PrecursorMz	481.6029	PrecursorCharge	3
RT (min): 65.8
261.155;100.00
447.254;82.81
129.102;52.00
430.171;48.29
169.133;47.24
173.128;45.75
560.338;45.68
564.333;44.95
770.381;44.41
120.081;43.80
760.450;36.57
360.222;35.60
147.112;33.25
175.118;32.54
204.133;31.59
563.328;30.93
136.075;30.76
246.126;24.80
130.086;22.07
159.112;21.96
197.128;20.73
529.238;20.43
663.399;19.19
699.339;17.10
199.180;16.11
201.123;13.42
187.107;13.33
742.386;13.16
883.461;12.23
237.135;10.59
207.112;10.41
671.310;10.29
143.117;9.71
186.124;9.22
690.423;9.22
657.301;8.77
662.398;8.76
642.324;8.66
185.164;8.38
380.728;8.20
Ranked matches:
- YEHVLGALLSVGGK (99%)
Modifications: none; Calculated monoisotopic mass: 1441.7929 Da; Mass error: -4.2 ppm; Matched intensity: 63%; Cleavages seen: 11 of 13; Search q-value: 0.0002; Precursor neutral mass: 1441.787 Da
Annotation: 129.102 (y1-H2O), 130.086 (y1-NH3), 136.075 (immonium Y), 147.112 (y1), 173.128 (internal LS-CO), 186.124 (y2-H2O), 187.107 (y2-NH3), 201.123 (internal LS), 204.133 (y2), 237.135 (internal HV), 261.155 (y3), 360.222 (y4), 430.171 (b3), 447.254 (y5), 529.238 (b4), 560.338 (y6), 642.324 (b5), 699.339 (b6), 742.386 (a7), 770.381 (b7), 883.461 (b8)

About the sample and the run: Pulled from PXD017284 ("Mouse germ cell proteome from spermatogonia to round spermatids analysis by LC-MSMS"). Species of origin: Mus musculus. Conditions of this sample: material: male germ cells; fraction: fraction 5. The digesting enzyme was trypsin. MS/MS on Q Exactive HF, fragmentation by HCD.